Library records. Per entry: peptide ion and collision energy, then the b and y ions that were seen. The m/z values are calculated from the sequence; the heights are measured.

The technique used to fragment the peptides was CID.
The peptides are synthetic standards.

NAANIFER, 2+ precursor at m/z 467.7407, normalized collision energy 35
175.119 40 y1
186.087 460 b2
257.124 220 b3
304.162 70 y2
339.682 20 y5++
371.167 150 b4
375.201 30 y6++
410.719 150 y7++
451.230 569 y3
484.251 130 b5
564.314 260 y4
631.320 30 b6
678.357 689 y5
749.394 999 y6
760.362 30 b7
820.431 30 y7

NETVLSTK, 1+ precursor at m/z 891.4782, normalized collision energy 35
335.193 440 y3
345.140 190 b3
444.209 270 b4
448.277 999 y4
547.345 330 y5
557.293 340 b5
644.325 200 b6
648.393 949 y6
745.373 150 b7
777.435 100 y7

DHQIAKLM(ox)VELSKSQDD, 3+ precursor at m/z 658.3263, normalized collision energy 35
247.622 20 b4++
249.072 40 y2
253.093 370 b2
283.140 10 b5++
377.130 40 y3
381.152 160 b3
396.690 50 y7++
403.730 10 b7++
461.212 30 y8++
464.162 60 y4
477.247 110 b8++
494.236 120 b4
510.746 40 y9++
526.781 130 b9++
565.273 140 b5
584.264 100 y10++
591.303 210 b10++
592.257 999 y5
640.806 470 y11++
647.845 160 b11++
679.289 210 y6
691.361 90 b12++
693.368 40 b6
704.853 150 y12++
740.372 440 y13++
755.408 110 b13++
792.373 430 y7
796.914 749 y14++
798.924 110 b14++
806.452 80 b7
860.943 879 y15++
862.954 140 b15++
920.467 130 b16++
921.416 280 y8
929.472 30 y16++
953.487 20 b8
1020.484 130 y9
1052.556 20 b9
1167.520 20 y10
1280.604 10 y11

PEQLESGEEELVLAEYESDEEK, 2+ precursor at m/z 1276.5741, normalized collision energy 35
405.198 10 y3
468.245 20 b4
520.225 20 y4
597.288 80 b5
607.257 90 y5
684.320 30 b6
736.300 70 y6
870.384 60 b8
899.363 320 y7
999.427 70 b9
1028.406 380 y8
1099.443 679 y9
1128.469 130 b10
1163.526 10 y20++
1212.527 999 y10
1228.048 50 y21++
1241.553 220 b11
1311.595 360 y11
1340.622 350 b12
1424.679 190 y12
1453.706 220 b13
1524.743 190 b14
1553.722 150 y13
1653.785 130 b15
1682.764 140 y14
1811.807 30 y15
1816.849 50 b16
1868.828 130 y16
1945.891 50 b17
1955.860 210 y17

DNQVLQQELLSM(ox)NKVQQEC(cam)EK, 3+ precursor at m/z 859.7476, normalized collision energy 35
358.136 60 b3
436.186 10 y3
457.204 80 b4
524.758 20 y8++
565.229 10 y4
570.288 50 b5
581.780 30 y9++
655.297 50 y10++
693.287 20 y5
698.813 170 y11++
755.355 90 y12++
811.897 60 y13++
821.346 90 y6
826.405 20 b7
829.414 20 b14++
876.419 40 y14++
878.949 20 b15++
920.414 30 y7
940.448 180 y15++
1004.477 330 y16++
1061.019 999 y17++
1068.532 20 b9
1071.528 10 b18++
1110.554 480 y18++
1174.583 90 y19++
1181.616 50 b10
1216.065 10 b20++

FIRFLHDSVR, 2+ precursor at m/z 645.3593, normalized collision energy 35
261.160 20 b2
274.187 20 y2
361.219 500 y3
407.740 30 b6++
417.261 80 b3
437.233 10 y7++
465.253 40 b7++
476.246 50 y4
508.769 90 b8++
515.283 30 y8++
558.303 30 b9++
564.329 30 b4
571.825 30 y9++
613.305 999 y5
677.413 40 b5
726.389 70 y6
814.472 60 b6
873.458 160 y7
929.499 739 b7
1016.531 20 b8
1115.600 110 b9
1142.643 20 y9

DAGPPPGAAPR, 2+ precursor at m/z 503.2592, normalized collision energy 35
175.119 40 y1
187.071 30 b2
244.093 40 b3
272.172 80 y2
284.664 50 y6++
333.190 140 y7++
341.146 90 b4
343.209 90 y3
381.716 999 y8++
410.227 749 y9++
414.246 40 y4
438.198 50 b5
445.746 100 y10++
471.267 140 y5
535.251 20 b6
568.320 180 y6
592.273 20 b7
663.310 90 b8
665.373 310 y7
734.347 40 b9
762.426 100 y8
819.447 50 y9

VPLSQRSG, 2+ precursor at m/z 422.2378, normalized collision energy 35
197.128 70 b2
310.213 30 b3
319.172 10 y3
324.177 40 y6++
341.206 10 b6++
372.704 999 y7++
384.722 20 b7++
397.245 20 b4
447.231 40 y4
534.263 150 y5
647.347 200 y6
744.400 70 y7

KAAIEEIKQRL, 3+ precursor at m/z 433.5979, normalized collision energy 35
272.682 40 y4++
329.224 420 y5++
384.261 30 b4
393.745 60 y6++
416.262 120 y3
458.267 20 y7++
506.295 10 b9++
513.303 40 b5
514.809 30 y8++
544.357 60 y4
550.327 320 y9++
584.346 180 b10++
585.846 999 y10++
642.346 80 b6
657.441 10 y5
755.430 10 b7

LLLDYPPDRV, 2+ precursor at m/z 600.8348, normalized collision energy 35
227.175 160 b2
274.187 20 y2
340.259 50 b3
373.695 30 y6++
455.286 220 b4
486.267 90 y4
487.751 160 y8++
542.295 160 b9++
544.293 30 y9++
583.320 999 y5
618.350 330 b5
715.403 40 b6
746.383 290 y6
861.410 220 y7
927.482 20 b8
974.494 290 y8

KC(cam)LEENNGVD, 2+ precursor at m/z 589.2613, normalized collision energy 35
233.113 40 y2
289.133 20 b2
290.135 30 y3
402.217 120 b3
404.178 40 y4
444.698 20 b7++
473.208 340 b8++
518.221 80 y5
522.743 999 b9++
531.260 260 b4
647.263 110 y6
660.302 150 b5
774.345 80 b6
776.306 80 y7
888.388 110 b7
889.390 80 y8
945.409 340 b8
1044.478 70 b9

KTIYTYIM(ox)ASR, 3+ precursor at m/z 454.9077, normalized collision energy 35
175.119 20 y1
240.615 130 y4++
262.151 110 y2
297.157 440 y5++
304.176 20 b5++
333.188 410 y3
343.234 60 b3
378.689 190 y6++
385.708 60 b6++
429.213 150 y7++
442.250 280 b7++
480.223 999 y4
506.297 240 b4
510.745 90 y8++
515.768 270 b8++
551.286 100 b9++
567.287 20 y9++
593.308 280 y5
594.802 90 b10++
607.345 170 b5
617.810 20 y10++
756.371 40 y6
770.408 609 b6
883.492 90 b7

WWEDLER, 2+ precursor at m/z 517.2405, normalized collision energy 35
175.119 40 y1
304.162 160 y2
373.166 390 b2
417.246 70 y3
502.208 70 b3
532.273 160 y4
617.235 30 b4
661.315 999 y5
730.320 20 b5
847.394 150 y6
859.362 30 b6

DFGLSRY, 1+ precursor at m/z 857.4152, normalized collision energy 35
320.124 20 b3
595.320 20 y5
676.341 70 b6
742.388 999 y6